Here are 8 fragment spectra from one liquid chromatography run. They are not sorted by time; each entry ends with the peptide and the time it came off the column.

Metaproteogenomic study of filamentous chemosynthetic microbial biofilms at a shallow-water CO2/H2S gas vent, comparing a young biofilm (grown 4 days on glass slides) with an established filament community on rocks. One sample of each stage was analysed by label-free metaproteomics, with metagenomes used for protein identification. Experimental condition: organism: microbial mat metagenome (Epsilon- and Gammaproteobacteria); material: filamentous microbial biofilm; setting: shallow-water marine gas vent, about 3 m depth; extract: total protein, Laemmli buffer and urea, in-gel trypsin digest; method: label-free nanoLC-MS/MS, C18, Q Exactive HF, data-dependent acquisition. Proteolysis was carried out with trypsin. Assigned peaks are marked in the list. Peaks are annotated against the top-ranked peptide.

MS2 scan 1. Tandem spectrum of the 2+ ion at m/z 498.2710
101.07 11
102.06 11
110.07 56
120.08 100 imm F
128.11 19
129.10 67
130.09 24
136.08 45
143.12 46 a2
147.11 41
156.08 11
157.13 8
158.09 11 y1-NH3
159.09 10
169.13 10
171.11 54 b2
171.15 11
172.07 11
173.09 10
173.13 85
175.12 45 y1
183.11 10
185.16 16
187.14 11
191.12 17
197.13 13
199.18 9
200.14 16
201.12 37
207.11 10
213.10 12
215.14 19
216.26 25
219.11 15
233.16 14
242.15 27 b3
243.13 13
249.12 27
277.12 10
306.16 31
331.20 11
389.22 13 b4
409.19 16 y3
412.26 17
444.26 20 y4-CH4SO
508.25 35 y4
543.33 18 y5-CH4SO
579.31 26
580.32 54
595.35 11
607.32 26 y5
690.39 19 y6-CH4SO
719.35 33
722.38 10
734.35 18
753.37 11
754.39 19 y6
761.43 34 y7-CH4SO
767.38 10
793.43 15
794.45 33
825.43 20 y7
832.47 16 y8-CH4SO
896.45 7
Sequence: VAAFVVSM[Oxidation]R
Conf.: confident
RT (min): 72.7

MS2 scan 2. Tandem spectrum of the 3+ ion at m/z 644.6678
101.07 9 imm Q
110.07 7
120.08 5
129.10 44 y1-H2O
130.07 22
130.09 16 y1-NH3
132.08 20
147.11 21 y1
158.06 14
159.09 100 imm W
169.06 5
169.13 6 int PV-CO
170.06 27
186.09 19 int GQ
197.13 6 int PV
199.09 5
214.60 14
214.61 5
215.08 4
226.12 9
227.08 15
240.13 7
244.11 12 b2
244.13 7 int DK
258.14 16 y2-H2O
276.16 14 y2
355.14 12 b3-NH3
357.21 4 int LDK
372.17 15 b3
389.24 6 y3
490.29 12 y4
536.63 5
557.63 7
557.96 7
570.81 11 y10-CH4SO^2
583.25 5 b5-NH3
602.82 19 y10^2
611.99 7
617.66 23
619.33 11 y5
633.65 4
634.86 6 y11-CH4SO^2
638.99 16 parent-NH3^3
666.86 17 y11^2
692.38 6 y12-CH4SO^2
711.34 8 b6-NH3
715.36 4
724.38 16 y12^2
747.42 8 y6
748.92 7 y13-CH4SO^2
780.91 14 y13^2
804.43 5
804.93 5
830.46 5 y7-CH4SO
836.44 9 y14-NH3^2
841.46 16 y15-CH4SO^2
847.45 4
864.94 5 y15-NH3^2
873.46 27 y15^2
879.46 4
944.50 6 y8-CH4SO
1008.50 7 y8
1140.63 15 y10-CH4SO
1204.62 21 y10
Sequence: WGQLDKPVNM[Oxidation]KETIEK
Conf.: confident
RT (min): 61.2

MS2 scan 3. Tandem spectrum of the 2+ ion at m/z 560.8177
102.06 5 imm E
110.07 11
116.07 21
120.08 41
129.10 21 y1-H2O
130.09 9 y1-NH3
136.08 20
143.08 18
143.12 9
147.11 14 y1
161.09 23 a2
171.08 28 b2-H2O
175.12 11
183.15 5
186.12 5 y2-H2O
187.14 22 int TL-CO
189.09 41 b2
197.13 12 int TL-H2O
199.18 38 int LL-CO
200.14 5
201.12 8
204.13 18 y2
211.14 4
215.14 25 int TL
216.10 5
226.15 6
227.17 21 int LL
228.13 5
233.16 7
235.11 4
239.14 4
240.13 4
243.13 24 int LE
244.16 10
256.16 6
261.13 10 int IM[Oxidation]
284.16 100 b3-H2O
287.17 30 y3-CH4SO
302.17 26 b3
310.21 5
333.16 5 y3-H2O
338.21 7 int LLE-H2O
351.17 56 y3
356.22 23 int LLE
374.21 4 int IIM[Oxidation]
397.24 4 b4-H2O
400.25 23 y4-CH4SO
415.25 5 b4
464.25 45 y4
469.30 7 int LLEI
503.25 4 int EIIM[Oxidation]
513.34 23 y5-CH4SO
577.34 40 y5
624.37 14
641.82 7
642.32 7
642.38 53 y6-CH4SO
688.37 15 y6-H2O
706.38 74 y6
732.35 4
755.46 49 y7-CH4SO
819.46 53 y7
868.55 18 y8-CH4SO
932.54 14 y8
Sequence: STLLEIIM[Oxidation]GK
Conf.: confident
RT (min): 139.3

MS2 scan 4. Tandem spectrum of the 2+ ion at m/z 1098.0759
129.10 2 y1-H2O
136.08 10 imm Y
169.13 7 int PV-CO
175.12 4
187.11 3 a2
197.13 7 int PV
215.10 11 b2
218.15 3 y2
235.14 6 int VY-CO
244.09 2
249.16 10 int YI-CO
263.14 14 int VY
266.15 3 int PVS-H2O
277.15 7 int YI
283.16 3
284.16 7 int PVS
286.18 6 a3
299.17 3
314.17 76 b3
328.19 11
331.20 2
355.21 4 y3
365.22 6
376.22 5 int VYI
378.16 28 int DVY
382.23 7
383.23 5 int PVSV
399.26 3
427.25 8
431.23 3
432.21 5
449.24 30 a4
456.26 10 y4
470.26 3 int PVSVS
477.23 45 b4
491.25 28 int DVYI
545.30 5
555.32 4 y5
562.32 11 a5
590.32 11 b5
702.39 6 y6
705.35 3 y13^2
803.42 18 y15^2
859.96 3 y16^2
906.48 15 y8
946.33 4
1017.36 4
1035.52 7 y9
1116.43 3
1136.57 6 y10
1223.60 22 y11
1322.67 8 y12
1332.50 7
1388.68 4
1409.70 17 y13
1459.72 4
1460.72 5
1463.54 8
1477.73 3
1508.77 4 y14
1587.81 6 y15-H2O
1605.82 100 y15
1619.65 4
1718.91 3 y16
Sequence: VDVYIPVSVSTEGFFVTHAK
Conf.: confident
RT (min): 142.5

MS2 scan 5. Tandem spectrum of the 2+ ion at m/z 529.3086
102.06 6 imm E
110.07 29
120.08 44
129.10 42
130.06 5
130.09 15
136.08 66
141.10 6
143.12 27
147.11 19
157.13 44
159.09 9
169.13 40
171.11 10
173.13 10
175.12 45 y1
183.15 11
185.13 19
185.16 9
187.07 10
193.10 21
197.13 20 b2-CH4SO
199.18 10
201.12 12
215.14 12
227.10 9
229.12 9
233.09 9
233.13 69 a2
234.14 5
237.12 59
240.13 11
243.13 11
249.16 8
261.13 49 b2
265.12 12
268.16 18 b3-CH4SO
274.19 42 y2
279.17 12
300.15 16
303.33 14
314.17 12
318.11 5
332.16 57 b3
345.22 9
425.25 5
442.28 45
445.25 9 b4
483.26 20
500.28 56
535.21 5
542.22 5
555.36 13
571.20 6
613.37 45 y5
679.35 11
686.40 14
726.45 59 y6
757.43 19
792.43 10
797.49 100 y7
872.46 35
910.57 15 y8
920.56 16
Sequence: M[Oxidation]LALPLEVR
Conf.: fairly confident
RT (min): 119.2

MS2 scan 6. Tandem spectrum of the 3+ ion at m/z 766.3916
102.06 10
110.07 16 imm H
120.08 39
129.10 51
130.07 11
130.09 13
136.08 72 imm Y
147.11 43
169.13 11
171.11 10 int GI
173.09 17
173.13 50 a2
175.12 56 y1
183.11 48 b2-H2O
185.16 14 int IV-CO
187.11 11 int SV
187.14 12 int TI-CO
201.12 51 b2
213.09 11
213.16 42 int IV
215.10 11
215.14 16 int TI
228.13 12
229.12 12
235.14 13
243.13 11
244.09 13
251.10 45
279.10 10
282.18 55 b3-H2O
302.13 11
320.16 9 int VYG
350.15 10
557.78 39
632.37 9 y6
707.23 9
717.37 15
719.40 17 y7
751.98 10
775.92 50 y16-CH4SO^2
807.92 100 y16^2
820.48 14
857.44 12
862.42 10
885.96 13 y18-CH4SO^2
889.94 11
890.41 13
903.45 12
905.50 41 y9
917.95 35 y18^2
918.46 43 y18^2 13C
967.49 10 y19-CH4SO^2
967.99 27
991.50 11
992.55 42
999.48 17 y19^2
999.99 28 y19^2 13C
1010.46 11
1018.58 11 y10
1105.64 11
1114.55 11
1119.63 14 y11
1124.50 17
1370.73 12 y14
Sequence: VTVYGYPM[Oxidation]GGHTISVSTGIVSR
Conf.: confident
RT (min): 115.1

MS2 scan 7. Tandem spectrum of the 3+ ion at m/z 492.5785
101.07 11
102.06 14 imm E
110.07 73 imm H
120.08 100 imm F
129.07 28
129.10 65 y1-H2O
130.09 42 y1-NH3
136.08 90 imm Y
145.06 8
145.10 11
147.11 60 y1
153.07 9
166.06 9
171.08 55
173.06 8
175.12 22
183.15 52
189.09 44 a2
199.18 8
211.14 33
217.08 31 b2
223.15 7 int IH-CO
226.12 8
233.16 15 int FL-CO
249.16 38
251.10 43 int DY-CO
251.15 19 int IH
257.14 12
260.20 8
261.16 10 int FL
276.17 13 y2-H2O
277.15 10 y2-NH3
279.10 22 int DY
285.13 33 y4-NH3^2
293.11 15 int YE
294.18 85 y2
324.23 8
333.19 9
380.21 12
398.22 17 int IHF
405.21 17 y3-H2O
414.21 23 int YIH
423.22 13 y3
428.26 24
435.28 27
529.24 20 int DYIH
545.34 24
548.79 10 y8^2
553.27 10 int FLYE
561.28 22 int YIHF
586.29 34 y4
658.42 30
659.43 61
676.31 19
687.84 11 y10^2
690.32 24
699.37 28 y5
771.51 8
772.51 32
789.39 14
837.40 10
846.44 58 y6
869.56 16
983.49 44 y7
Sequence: TDYIHFLYEFK
Conf.: confident
RT (min): 139.8

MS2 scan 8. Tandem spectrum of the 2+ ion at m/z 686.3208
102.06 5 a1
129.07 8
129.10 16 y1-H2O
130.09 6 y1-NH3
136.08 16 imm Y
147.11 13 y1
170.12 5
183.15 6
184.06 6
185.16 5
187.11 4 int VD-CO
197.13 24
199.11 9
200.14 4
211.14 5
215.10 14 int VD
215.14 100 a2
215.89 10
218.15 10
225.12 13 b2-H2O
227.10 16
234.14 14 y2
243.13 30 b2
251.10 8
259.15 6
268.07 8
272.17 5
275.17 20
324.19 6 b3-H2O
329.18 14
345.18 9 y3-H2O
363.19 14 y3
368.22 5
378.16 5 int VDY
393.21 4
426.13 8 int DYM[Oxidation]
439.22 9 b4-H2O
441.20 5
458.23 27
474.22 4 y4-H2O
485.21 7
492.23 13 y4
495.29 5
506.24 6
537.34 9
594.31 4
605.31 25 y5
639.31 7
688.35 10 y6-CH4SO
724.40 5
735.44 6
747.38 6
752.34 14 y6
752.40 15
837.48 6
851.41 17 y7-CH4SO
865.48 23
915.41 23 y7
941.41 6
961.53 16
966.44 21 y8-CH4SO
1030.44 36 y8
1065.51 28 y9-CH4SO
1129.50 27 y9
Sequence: EIVDYM[Oxidation]LEESK
Conf.: confident
RT (min): 82.8